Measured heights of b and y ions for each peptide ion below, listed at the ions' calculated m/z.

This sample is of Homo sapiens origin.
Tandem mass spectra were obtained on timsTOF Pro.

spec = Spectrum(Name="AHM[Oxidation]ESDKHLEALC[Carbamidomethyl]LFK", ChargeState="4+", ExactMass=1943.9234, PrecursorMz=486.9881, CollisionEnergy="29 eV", mz=np.array([209.10,294.18,356.14,407.27,476.70,485.18,533.24,567.30,597.76,633.28,680.38,687.24,751.42,795.40,815.34,826.38,880.46,993.54,1130.60]), intensity=np.array([38,58,25,62,100,45,66,96,54,46,34,27,67,19,37,32,45,29,28]), ion=["b2","y2","b3","y3","b8++","b4","b9++","y4","b10++","b11++","y5","b6","y6","y13++","b7","b14++","y7","y8","y9"])

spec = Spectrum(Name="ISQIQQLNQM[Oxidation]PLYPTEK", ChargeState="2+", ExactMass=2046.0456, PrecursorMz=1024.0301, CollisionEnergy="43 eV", mz=np.array([276.16,329.18,377.20,442.27,474.26,570.32,637.32,698.38,750.40,811.47,847.46,925.51,994.49,1053.57,1122.55,1200.60,1236.59,1349.68,1573.80,1605.79]), intensity=np.array([28,15,26,45,100,39,32,30,19,27,73,7,17,13,10,20,6,5,22,6]), ion=["y2","b3","y3","b4","y4","b5","y5","b6","y6","b7","y7","b8","y8","b9","y9","b10","y10","y11","b13","y13"])

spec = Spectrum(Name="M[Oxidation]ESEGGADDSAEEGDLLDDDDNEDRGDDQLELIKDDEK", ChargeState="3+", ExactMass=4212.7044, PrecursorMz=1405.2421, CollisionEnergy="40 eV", mz=np.array([747.39,860.47,1016.48,1131.50,1189.02,1381.47]), intensity=np.array([100,63,42,67,86,64]), ion=["y6","y7","y17++","y19++","y20++","b14"])

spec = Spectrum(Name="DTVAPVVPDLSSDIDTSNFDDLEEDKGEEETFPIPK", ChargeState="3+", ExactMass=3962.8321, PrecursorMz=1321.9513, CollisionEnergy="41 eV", mz=np.array([217.08,244.17,316.15,387.19,454.30,484.24,583.31,682.38,779.43,960.50,1007.54,1094.57,1126.52,1220.56,1278.07,1334.61,1389.69,1641.74]), intensity=np.array([33,37,62,100,8,34,46,98,38,25,32,15,52,28,19,28,7,35]), ion=["b2","y2","b3","b4","y4","b5","b6","b7","b8","y8","b10","b11","y19++","y21++","y22++","y23++","y12","y29++"])

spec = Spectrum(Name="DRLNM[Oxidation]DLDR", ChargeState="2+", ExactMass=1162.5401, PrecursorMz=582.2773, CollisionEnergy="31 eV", mz=np.array([272.14,290.15,385.22,403.23,499.26,518.26,646.30,665.29,761.32,779.34,892.42,989.44]), intensity=np.array([77,85,44,100,56,58,43,46,81,40,60,62]), ion=["b2","y2","b3","y3","b4","y4","b5","y5","b6","y6","y7","b8"])

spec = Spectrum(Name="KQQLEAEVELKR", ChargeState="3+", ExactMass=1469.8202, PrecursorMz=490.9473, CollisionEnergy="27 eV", mz=np.array([257.16,273.17,303.21,314.18,322.71,385.22,387.23,416.30,422.75,487.27,498.30,543.81,545.34,607.84,627.35,644.41,698.38,773.45,827.43,844.49,926.49,973.53,1086.62]), intensity=np.array([11,18,34,28,20,29,27,72,14,20,34,36,100,15,42,84,36,48,18,23,13,17,12]), ion=["b2","y4++","y2","b5++","y5++","b3","y6++","y3","y7++","y8++","b4","y9++","y4","y10++","b5","y5","b6","y6","b7","y7","b8","y8","y9"])

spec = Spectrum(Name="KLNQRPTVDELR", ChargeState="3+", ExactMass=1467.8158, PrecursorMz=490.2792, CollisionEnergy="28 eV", mz=np.array([288.20,417.25,484.29,493.27,526.80,532.27,557.30,591.32,614.33,631.34,640.39,670.87,732.39,829.44]), intensity=np.array([24,46,26,24,29,15,29,32,100,16,14,89,15,37]), ion=["y2","y3","b4","y8++","b9++","y4","y9++","b10++","y10++","y5","b5","y11++","y6","y7"])

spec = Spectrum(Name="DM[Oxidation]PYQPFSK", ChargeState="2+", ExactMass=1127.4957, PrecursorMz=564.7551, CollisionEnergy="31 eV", mz=np.array([234.14,263.07,360.12,381.21,478.27,523.19,606.32,651.24,748.30,769.39,866.44]), intensity=np.array([16,21,7,16,100,18,20,9,13,7,53]), ion=["y2","b2","b3","y3","y4","b4","y5","b5","b6","y6","y7"])

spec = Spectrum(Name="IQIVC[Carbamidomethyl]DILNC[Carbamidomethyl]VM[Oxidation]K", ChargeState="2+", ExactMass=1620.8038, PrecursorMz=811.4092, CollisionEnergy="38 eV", mz=np.array([242.15,294.15,355.23,393.22,454.30,553.25,614.33,667.29,729.36,780.37,842.44,893.46,955.53,1008.49,1069.57,1168.52,1229.60,1267.58,1380.67]), intensity=np.array([56,22,65,13,41,27,16,100,12,20,16,9,11,9,17,31,15,28,14]), ion=["b2","y2","b3","y3","b4","y4","b5","y5","b6","y6","b7","y7","b8","y8","b9","y9","b10","y10","y11"])

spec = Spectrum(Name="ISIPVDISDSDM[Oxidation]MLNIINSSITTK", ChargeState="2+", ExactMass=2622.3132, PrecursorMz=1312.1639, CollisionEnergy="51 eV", mz=np.array([349.21,462.29,510.33,549.32,625.36,636.36,738.44,750.40,825.47,863.48,940.50,976.57,1027.53,1090.61,1142.56,1203.69,1420.63]), intensity=np.array([100,59,62,53,60,76,26,68,47,40,26,44,10,20,70,26,26]), ion=["y3","y4","b5","y5","b6","y6","b7","y7","b8","y8","b9","y9","b10","y10","b11","y11","b13"])

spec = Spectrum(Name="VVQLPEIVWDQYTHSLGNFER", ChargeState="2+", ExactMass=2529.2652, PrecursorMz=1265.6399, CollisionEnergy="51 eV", mz=np.array([327.20,565.27,735.38,779.47,822.41,1060.52]), intensity=np.array([59,51,100,69,54,15]), ion=["b3","y4","y6","b7","y7","y9"])